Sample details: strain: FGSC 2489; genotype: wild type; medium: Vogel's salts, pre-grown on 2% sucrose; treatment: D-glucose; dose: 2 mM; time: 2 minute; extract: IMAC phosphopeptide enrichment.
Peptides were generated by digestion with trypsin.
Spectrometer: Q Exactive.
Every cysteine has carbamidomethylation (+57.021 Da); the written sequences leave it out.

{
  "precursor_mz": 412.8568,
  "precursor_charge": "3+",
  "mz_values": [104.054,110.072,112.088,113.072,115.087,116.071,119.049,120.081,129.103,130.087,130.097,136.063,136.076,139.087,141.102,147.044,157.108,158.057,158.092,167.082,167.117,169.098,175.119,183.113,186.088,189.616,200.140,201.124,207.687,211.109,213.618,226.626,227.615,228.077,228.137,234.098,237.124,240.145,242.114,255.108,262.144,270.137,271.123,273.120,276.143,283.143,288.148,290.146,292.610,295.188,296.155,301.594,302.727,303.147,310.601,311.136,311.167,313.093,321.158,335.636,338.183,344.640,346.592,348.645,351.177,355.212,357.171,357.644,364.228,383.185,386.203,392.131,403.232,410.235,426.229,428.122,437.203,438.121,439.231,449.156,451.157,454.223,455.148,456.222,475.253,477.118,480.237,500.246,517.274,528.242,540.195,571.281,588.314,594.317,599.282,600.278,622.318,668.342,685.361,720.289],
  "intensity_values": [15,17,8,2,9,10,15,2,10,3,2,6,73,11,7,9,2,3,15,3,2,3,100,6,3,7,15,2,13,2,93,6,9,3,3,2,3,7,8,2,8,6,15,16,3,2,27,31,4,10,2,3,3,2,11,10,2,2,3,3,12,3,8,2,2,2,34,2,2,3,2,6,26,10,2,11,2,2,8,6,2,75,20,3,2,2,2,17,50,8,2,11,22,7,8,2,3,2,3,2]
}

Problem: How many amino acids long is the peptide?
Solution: The peptide has 10 residues.

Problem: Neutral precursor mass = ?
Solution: (m/z − 1.00728) × 3 = 1235.549 Da.

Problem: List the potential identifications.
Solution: MRS(+79.97)PPANIDR - firm

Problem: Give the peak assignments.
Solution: 175.12 -> y1 +R | 290.15 -> y2 +D | 403.23 -> y3 +I | 517.27 -> y4 +N | 588.31 -> y5 +A | 685.36 -> y6 +P | 288.15 -> b2 +MR | 455.15 -> b3 +S(+79.97) | 228.08 -> b3^2+ | 720.29 -> b6 +PPA | 157.11 -> y1-H2O | 158.09 -> y1-NH3 | 273.12 -> y2-NH3 | 386.20 -> y3-NH3 | 500.25 -> y4-NH3 | 571.28 -> y5-NH3 | 668.34 -> y6-NH3 | 270.14 -> b2-H2O | 271.12 -> b2-NH3 | 136.06 -> b2-NH3^2+ | 357.17 -> b3-H3PO4 | 438.12 -> b3-NH3 | 454.22 -> b4-H3PO4 | 227.62 -> b4-H3PO4^2+ | 276.14 -> b5-H3PO4^2+ | 622.32 -> b6-H3PO4 | 141.10 -> internal-PA-CO | 169.10 -> internal-PA | 186.09 -> internal-AN | 104.05 -> imm M | 112.09 -> imm R-NH3

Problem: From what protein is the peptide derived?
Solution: Arsenite resistance protein Ars2 (NCU02800, Q7SEL2), residues 98 to 107.

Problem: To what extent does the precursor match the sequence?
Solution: Expected m/z 412.8567; deviation +0.3 ppm.

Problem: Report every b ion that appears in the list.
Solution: b2, b3 and b6.